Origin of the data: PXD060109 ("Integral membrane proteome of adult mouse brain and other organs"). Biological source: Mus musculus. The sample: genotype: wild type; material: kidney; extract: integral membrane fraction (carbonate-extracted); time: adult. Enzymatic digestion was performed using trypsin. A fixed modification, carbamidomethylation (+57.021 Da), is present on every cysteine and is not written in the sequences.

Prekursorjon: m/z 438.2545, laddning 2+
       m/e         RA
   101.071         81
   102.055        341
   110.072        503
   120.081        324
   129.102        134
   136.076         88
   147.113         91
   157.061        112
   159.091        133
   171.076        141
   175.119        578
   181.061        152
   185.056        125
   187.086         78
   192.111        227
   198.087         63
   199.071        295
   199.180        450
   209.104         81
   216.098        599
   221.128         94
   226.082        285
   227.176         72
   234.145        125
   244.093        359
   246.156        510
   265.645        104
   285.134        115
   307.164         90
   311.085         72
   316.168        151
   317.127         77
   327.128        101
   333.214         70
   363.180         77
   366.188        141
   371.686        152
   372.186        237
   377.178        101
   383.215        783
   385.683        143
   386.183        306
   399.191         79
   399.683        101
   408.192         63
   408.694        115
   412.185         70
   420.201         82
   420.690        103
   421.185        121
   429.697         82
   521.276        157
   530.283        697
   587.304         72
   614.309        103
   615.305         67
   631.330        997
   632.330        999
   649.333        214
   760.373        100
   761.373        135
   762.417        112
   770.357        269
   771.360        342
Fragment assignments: Q immonium = 101.071, y(1)-H2O = 129.102, y(1) = 147.113, a(2) = 199.180, b(2) = 227.176, y(2) = 234.145, y(6)-H2O 2+ = 316.168, y(3) = 333.214, y(5) = 521.276, y(6) = 649.333, y(7) = 762.417
Assignment: LLQGMVSK
Match probability: 99%
Modified residues: none | Chemical formula: C38H70N10O11S | Error: -0.2 ppm | Intensity explained: 12% | Bond coverage: 6 of 7 | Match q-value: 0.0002 | Protein's organism: Mus musculus